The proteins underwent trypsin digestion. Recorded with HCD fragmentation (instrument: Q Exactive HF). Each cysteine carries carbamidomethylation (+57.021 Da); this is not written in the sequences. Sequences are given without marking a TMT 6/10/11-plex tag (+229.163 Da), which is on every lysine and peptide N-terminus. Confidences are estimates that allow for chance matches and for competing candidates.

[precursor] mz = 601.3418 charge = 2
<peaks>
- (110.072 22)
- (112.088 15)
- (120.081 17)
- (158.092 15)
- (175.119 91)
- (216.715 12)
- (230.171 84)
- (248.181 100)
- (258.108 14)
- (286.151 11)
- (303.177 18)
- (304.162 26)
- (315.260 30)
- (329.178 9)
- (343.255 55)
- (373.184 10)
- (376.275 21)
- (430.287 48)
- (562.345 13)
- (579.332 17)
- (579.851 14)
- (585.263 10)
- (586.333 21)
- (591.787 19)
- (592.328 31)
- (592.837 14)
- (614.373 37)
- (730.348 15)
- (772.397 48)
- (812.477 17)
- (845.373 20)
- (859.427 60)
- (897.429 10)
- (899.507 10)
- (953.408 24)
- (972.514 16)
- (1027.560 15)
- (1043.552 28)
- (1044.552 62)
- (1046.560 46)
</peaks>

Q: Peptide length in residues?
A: It has 9 residues.

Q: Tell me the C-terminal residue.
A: Residue: arginine (R).

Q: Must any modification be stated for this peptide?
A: No, none.

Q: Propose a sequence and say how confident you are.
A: LSPSPTSQR
Confidence: 99%

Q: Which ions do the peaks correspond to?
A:
175.12 y1
230.17 whole tag
859.43 y8
343.26 b1
772.40 y7
430.29 b2
614.37 b4
315.26 a1
303.18 y2
812.48 b6
1027.56 b8
158.09 y1-NH3
112.09 imm. R-NH3
286.15 y2-NH3
373.18 y3-NH3
899.51 b7

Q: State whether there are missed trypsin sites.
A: Missed cleavages: none.

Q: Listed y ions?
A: y1, y2, y7 and y8.

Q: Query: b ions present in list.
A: b1, b2, b4, b6, b7 and b8.

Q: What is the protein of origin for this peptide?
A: Prelamin-A/C (Lmna, P48679), residues 389 to 397; number of other genes with the same peptide: 1.